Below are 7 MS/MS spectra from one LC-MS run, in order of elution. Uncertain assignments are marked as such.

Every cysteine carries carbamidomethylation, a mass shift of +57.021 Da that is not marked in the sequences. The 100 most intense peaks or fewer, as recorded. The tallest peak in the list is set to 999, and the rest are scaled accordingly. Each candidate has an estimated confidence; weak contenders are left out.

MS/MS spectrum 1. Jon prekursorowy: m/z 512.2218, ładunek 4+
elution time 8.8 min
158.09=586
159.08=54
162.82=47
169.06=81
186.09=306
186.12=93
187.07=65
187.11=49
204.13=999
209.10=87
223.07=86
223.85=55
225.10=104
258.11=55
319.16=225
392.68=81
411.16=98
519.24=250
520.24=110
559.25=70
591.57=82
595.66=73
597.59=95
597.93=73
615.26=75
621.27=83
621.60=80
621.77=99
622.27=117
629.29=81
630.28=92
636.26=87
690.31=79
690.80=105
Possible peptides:
  NAADASHHASDANHQAEDGK - fairly high
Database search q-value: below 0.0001
Precursor neutral mass: 2044.858 Da
Interpreted peaks:
m/z 204.13: y2
m/z 158.09: a2
m/z 186.09: b2
m/z 519.24: y5
m/z 319.16: y3
m/z 622.27: y12^2+ 13C
m/z 520.24: y5 13C
m/z 225.10: int SH
m/z 621.77: y12^2+
m/z 411.16: int DASH
m/z 186.12: y2-H2O
m/z 630.28: y6-NH3
m/z 209.10: int HA
m/z 392.68: y7^2+
m/z 629.29: y6-H2O
m/z 169.06: b2-NH3
m/z 187.07: int AD
m/z 258.11: int AAD
m/z 159.08: int AS
m/z 187.11: y2-NH3

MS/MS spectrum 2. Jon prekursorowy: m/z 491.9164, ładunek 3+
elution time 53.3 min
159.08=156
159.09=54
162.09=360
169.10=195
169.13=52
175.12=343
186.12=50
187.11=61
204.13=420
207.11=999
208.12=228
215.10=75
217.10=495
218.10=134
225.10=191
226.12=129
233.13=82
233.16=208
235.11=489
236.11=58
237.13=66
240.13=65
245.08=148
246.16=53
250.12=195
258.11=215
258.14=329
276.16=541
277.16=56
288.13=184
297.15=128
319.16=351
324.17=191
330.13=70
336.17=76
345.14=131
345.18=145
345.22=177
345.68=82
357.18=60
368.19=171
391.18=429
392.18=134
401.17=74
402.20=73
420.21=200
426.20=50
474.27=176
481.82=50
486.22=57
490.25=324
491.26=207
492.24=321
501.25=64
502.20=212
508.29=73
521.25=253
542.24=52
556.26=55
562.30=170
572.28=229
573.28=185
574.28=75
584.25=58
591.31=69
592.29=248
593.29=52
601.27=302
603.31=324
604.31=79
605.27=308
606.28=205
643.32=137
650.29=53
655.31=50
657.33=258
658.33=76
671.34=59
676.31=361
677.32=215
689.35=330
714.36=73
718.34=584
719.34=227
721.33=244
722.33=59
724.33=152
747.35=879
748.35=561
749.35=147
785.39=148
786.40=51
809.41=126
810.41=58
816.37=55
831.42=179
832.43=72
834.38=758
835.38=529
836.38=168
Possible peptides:
  KM[Oxidation]PQAAIDEEVAR - fairly high
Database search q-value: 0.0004
Precursor neutral mass: 1472.727 Da
Interpreted peaks:
m/z 718.34: y6
m/z 175.12: y1
m/z 603.31: y5
m/z 572.28: b5
m/z 719.34: y6 13C
m/z 831.42: y7
m/z 345.22: y3
m/z 474.27: y4
m/z 643.32: b6
m/z 604.31: y5 13C
m/z 508.29: b5-CH4SO
m/z 501.25: b4
m/z 556.26: b10-H2O^2+
m/z 246.16: y2
Probable co-eluting peptide: FSAADVDEK, charge 2, m/z 491.23; its peaks: b2 235.11, y2 276.16, y3 391.18, y4 490.25, y5 605.27, y7 747.35, y8 834.38

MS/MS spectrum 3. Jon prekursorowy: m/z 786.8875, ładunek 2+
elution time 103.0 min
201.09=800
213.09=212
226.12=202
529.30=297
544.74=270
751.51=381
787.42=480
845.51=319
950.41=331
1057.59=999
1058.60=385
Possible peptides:
  EAAEDPDVSIQALSK - low
Precursor neutral mass: 1571.760 Da
Interpreted peaks:
m/z 1057.59: y10
m/z 201.09: b2
m/z 845.51: y8
m/z 529.30: y10^2+
m/z 213.09: int DP

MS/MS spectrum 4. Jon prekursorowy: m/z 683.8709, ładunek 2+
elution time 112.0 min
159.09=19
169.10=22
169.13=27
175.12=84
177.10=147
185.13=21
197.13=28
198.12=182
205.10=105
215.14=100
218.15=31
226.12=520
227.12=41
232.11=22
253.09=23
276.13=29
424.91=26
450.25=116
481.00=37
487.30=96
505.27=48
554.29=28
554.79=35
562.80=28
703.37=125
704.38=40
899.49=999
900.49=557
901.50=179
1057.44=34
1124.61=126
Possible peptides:
  ELPQPVTDALQR - fairly high
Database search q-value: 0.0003
Precursor neutral mass: 1365.727 Da
Interpreted peaks:
m/z 899.49: y8
m/z 900.49: y8 13C
m/z 226.12: int PQ
m/z 198.12: int PQ-CO
m/z 901.50: y8 13C2
m/z 1124.61: y10
m/z 703.37: y6
m/z 450.25: y8^2+
m/z 215.14: a2
m/z 487.30: y4
m/z 175.12: y1
m/z 505.27: y9-H2O^2+
m/z 227.12: int PQ 13C
m/z 704.38: y6 13C
m/z 554.79: y10-NH3^2+ 13C
m/z 197.13: int PV
m/z 562.80: y10^2+
m/z 554.29: y10-NH3^2+
m/z 169.13: int PV-CO
m/z 185.13: int AL

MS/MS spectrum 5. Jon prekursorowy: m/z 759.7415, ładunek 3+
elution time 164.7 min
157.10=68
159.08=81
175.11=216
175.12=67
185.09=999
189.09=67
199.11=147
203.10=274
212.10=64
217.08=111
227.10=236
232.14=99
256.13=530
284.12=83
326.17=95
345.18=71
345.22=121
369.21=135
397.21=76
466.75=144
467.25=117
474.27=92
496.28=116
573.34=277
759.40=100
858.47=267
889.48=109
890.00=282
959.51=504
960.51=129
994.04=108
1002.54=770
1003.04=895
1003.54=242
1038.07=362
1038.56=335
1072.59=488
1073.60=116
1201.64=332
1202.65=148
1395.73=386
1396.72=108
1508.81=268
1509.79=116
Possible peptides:
  TTAPEGLVLGHEITGEVVEIGR - high
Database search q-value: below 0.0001
Precursor neutral mass: 2276.203 Da
Interpreted peaks:
m/z 185.09: b2-H2O
m/z 1003.04: y19^2+ 13C
m/z 1002.54: y19^2+
m/z 256.13: b3-H2O
m/z 959.51: y9
m/z 1072.59: y10
m/z 1395.73: y13
m/z 1038.07: y20^2+
m/z 1201.64: y11
m/z 573.34: y5
m/z 203.10: b2
m/z 1508.81: y14
m/z 858.47: y8
m/z 1003.54: y19^2+ 13C2
m/z 227.10: int PE
m/z 175.11: a2
m/z 1202.65: y11 13C
m/z 199.11: int PE-CO
m/z 960.51: y9 13C
m/z 345.22: y3
m/z 1073.60: y10 13C
m/z 496.28: int PEGLV
m/z 889.48: y17^2+
m/z 994.04: y19-NH3^2+
m/z 232.14: y2
m/z 474.27: y4
m/z 284.12: int PEG
m/z 159.08: int TG
m/z 175.12: y1

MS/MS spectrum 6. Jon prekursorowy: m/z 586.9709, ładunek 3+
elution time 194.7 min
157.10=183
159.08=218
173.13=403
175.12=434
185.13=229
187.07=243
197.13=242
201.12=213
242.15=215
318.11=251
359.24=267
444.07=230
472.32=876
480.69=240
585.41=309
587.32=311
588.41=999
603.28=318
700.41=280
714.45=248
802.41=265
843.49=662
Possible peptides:
  GEMLGVDDVEEILAIR - fairly high
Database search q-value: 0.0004
Precursor neutral mass: 1757.891 Da
Interpreted peaks:
m/z 472.32: y4
m/z 843.49: y7
m/z 175.12: y1
m/z 359.24: y3
m/z 318.11: b3
m/z 714.45: y6
m/z 187.07: b2
m/z 185.13: int LA
m/z 159.08: a2
m/z 157.10: int GV

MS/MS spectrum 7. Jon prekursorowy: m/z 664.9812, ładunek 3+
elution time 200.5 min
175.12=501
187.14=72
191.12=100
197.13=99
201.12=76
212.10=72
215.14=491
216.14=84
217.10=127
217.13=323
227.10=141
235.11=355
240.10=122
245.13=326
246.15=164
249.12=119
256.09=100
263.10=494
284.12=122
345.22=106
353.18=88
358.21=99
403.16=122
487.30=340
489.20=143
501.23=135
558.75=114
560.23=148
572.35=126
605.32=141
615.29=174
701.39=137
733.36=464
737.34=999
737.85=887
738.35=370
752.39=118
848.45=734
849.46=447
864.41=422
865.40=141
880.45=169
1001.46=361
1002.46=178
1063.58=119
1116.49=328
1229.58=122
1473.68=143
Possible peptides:
  FDTGVPFLDHMMDQIAR - high
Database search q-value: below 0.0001
Precursor neutral mass: 1991.922 Da
Interpreted peaks:
m/z 737.34: y12^2+
m/z 737.85: y12^2+ 13C
m/z 175.12: y1
m/z 263.10: b2
m/z 733.36: y6
m/z 864.41: y7
m/z 738.35: y12^2+ 13C2
m/z 1001.46: y8
m/z 235.11: a2
m/z 487.30: y4
m/z 1116.49: y9
m/z 245.13: int PF
m/z 217.13: int PF-CO
m/z 1002.46: y8 13C
m/z 615.29: y10^2+
m/z 246.15: y2
m/z 1473.68: y12
m/z 501.23: y8^2+
m/z 403.16: b4-H2O
m/z 558.75: y9^2+
m/z 358.21: int PFL
m/z 197.13: int VP

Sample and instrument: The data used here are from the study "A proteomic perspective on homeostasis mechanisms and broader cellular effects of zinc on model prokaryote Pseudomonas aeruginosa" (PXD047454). organism=Pseudomonas aeruginosa PAO1. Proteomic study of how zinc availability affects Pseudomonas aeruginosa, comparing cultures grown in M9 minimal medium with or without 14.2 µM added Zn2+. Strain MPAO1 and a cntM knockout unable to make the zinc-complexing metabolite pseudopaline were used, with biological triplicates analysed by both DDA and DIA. Conditions of this sample: material: cells; medium: M9 minimal medium; time: 16 h (mid-log phase). Digestion enzyme: trypsin. Analysis was carried out on Q Exactive.